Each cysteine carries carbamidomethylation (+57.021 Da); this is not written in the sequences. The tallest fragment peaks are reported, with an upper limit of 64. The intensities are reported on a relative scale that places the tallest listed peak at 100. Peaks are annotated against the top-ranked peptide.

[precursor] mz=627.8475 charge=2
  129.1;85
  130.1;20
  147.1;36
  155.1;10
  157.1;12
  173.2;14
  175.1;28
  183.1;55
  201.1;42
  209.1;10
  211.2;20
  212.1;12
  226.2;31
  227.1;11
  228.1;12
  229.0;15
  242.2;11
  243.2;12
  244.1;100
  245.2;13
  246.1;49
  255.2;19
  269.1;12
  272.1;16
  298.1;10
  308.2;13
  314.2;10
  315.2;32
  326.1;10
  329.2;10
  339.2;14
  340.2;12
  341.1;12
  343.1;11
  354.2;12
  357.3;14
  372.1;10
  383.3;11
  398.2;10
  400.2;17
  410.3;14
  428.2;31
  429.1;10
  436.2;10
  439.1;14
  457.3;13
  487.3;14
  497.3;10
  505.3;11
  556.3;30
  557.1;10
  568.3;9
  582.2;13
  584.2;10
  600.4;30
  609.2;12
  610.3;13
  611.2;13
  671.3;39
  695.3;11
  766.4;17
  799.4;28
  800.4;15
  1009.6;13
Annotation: 129.1 y1-18, 147.1 y1, 226.2 y2-18, 228.1 b2-18, 229.0 b2-17, 244.1 y2, 246.1 b2, 315.2 y3 or a3, 326.1 b3-17, 343.1 b3, 400.2 y8^2, 410.3 y4-18, 428.2 y4, 429.1 y4+i, 439.1 b4-17, 505.3 y10^2, 556.3 a5, 582.2 y6-18, 584.2 b5, 600.4 y6, 671.3 y7, 695.3 b7-17, 799.4 y8, 800.4 y8+i, 1009.6 y10
Top candidate: MNPLKAGDIAPK [99%]
Modifications: none; Molecular formula: C55H95N15O16S; Precursor mass error: +0.2 ppm; Explained intensity: 54%; Backbone bonds with an ion: 8 of 11; Species: Escherichia coli; Observed mass: 1253.680 Da

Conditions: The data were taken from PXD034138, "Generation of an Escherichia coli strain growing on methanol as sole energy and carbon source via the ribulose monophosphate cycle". Material from Escherichia coli was analysed. Sample conditions: material: cells. The sample was digested using trypsin. Spectrometer: Orbitrap Fusion Lumos. Fragment tolerance: 0.5 m/z.